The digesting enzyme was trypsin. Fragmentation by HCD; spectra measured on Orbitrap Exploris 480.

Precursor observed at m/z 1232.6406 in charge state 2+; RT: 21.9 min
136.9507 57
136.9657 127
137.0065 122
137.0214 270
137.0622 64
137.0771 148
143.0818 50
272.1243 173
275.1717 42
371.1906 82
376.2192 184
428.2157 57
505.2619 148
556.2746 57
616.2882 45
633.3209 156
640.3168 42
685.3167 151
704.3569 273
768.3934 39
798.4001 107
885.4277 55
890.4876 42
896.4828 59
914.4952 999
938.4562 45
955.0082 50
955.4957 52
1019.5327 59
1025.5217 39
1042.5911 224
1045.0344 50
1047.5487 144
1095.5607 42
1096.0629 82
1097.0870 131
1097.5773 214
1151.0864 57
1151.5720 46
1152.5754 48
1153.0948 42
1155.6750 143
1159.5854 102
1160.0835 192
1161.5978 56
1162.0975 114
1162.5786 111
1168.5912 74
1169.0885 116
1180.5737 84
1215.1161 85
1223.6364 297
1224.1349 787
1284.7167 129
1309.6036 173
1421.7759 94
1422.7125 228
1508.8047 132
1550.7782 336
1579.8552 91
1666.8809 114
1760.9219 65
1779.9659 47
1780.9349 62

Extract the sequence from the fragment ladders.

The precursor ion at m/z 1232.6406 carries charge 2+, so its neutral mass is 2463.267 Da.

Reading the y ions from the C-terminus, with water plus a proton (19.018) as the start:
y2 275.1717: +256.1539 = a gap, perhaps K + Q
y3 376.2192: +101.0475 = T
y4 505.2619: +129.0427 = E
y5 633.3209: +128.0590 = Q
y6 704.3569: +71.0360 = A
y8 914.4952: +210.1383 = a gap, perhaps L/I + P
y9 1042.5911: +128.0959 = K
y10 1155.6750: +113.0839 = L/I
y11 1284.7167: +129.0417 = E
y12 1421.7759: +137.0592 = H
y13 1508.8047: +87.0288 = S
y14 1579.8552: +71.0505 = A
y15 1666.8809: +87.0257 = S
y16 1779.9659: +113.0850 = L/I
Final y -> MH+: 684.31 = a gap, not read here

From a start of one proton (1.007), the b ions read from the N-terminal end:
b2 143.0818: +142.0745 = possibly A + A
b3 272.1243: +129.0425 = E
b4 371.1906: +99.0663 = V
b5 428.2157: +57.0251 = G
b6 556.2746: +128.0589 = Q
b7 685.3167: +129.0421 = E
b8 798.4001: +113.0834 = L/I
b9 885.4277: +87.0276 = S
b 1309.6036: +424.1759 = a gap, not read here
b 1550.7782: +241.1746 = a gap, perhaps K + L/I
b 1760.9219: +210.1437 = a gap, perhaps L/I + P

Putting the steps together: [gap 142.0745]EVGQELSASHELK[gap 210.1437]AQET[gap 256.1539]. This is not a full sequence. Each L may be isoleucine.

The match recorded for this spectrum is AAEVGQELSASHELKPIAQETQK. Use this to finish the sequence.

142.0745: AA, 142.074 by calculation
210.1437: PI, 210.137 by calculation
256.1539: QK, 256.154 by calculation
Whole peptide: calculated 2463.261 Da, measured 2463.267.

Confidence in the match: 99%
Annotation: 143.0818 -> b_2, 272.1243 -> b_3, 275.1717 -> y_2, 371.1906 -> b_4, 376.2192 -> y_3, 428.2157 -> b_5, 505.2619 -> y_4, 556.2746 -> b_6, 616.2882 -> y_5-NH3, 633.3209 -> y_5, 685.3167 -> b_7, 704.3569 -> y_6, 798.4001 -> b_8, 885.4277 -> b_9, 890.4876 -> y_16++, 896.4828 -> y_8-H2O, 914.4952 -> y_8, 938.4562 -> b_10-H2O, 955.0082 -> y_17++, 1042.5911 -> y_9, 1045.0344 -> b_20++, 1047.5487 -> y_19++, 1095.5607 -> b_21++, 1096.0629 -> b_21++ iso1, 1097.0870 -> y_20++, 1153.0948 -> y_21-NH3++, 1155.6750 -> y_10, 1159.5854 -> b_22++, 1160.0835 -> b_22++ iso1, 1161.5978 -> y_21++, 1162.0975 -> y_21++ iso1, 1223.6364 -> prec-H2O++, 1224.1349 -> prec-NH3++, 1284.7167 -> y_11, 1309.6036 -> b_13, 1421.7759 -> y_12, 1508.8047 -> y_13, 1550.7782 -> b_15, 1579.8552 -> y_14, 1666.8809 -> y_15, 1760.9219 -> b_17, 1779.9659 -> y_16